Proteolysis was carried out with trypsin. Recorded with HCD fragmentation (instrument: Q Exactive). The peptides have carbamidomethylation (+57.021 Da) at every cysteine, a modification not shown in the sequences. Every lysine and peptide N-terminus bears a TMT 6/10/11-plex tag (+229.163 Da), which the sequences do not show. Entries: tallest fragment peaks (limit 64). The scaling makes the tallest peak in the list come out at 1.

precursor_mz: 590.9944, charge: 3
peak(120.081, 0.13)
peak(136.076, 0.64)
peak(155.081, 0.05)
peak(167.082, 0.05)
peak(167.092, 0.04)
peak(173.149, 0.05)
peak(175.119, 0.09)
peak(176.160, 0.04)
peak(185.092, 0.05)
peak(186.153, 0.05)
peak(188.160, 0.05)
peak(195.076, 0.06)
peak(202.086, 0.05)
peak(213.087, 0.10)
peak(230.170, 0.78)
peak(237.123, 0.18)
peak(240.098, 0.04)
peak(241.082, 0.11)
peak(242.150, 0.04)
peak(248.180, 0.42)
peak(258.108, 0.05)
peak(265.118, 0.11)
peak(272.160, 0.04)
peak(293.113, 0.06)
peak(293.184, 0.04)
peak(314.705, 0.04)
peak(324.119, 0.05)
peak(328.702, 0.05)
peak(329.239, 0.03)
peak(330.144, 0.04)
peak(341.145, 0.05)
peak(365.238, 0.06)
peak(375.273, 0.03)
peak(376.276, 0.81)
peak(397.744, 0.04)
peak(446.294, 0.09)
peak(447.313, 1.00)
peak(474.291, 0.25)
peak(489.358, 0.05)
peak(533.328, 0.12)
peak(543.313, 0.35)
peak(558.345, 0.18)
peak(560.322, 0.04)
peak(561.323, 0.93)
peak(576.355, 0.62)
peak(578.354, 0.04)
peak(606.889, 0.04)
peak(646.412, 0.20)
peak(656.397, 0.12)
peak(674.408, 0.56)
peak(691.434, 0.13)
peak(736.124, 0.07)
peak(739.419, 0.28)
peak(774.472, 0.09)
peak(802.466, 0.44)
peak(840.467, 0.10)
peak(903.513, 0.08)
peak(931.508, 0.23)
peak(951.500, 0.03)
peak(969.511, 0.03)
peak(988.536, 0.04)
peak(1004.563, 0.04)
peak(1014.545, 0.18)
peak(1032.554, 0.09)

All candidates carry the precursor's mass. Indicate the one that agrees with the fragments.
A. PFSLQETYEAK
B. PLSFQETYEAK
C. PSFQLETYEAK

Option A: PFSLQETYEAK.

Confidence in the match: 99%
Fragment matches: 376.28 y1 | 447.31 y2 | 576.36 y3 | 739.42 y4 | 840.47 y5 | 969.51 y6 | 474.29 b2 | 561.32 b3 | 674.41 b4 | 802.47 b5 | 931.51 b6 | 1032.55 b7 | 558.35 y3-H2O | 951.50 y6-H2O | 543.31 b3-H2O | 656.40 b4-H2O | 1014.55 b7-H2O | 446.29 a2 | 533.33 a3 | 646.41 a4 | 774.47 a5 | 903.51 a6 | 1004.56 a7 | 237.12 TY-CO internal | 240.10 QE-H2O internal | 242.15 LQ internal | 258.11 QE internal | 265.12 TY internal | 293.11 YE internal | 120.08 immonium F | 136.08 immonium Y | 230.17 intact tag